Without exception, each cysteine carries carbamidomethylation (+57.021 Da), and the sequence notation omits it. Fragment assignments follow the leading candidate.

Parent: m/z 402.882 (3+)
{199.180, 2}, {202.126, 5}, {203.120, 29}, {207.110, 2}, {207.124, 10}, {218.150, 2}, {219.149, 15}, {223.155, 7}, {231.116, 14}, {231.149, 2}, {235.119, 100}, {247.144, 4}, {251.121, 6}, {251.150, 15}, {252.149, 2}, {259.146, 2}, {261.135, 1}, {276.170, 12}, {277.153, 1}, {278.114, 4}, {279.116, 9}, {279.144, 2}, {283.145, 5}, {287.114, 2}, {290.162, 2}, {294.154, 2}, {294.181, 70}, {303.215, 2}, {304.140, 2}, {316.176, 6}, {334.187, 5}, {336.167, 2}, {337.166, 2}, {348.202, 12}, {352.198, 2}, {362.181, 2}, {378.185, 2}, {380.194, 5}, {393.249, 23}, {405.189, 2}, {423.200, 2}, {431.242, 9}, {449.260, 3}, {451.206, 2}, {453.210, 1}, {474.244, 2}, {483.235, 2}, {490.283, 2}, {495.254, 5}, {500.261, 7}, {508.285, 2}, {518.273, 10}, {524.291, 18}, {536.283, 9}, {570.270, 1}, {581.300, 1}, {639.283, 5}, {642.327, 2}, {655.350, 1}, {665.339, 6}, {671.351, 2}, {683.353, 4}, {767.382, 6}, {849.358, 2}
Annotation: 294.181: y2, 393.249: y3, 524.291: y4, 671.351: y5, 235.119: b2, 348.202: b3, 536.283: b5, 683.353: b6, 276.170: y2-H2O, 277.153: y2-NH3, 431.242: b4-H2O, 518.273: b5-H2O, 665.339: b6-H2O, 207.124: a2, 508.285: a5, 203.120: internal-MV-CO, 219.149: internal-VF-CO, 223.155: internal-HL-CO, 231.116: internal-MV, 247.144: internal-VF, 251.121: internal-FM-CO, 251.150: internal-HL, 279.116: internal-FM, 334.187: internal-HLT-H2O, 352.198: internal-HLT, 378.185: internal-FMV
Interpretation: PHLTSFMVFK
Reliability: near certain, 99%
Mods: none
Chemical formula: C58H87N13O13S
Share of listed intensity explained: 80%
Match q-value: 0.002
Order taken from the database: P1-H2, T4-S5, F9-K10

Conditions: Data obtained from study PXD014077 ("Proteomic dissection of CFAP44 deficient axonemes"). This sample is of Leishmania mexicana MHOM/GT/2001/U1103 origin. Experimental condition: strain: MHOM/GT/2001/U1103 Cas9 T7; material: flagellar skeletons (axonemes) of promastigotes; genotype: parental (Cas9 T7); extract: detergent- and salt-insoluble flagellar skeleton fraction. Proteins were proteolysed with trypsin. These are HCD spectra acquired on Q Exactive.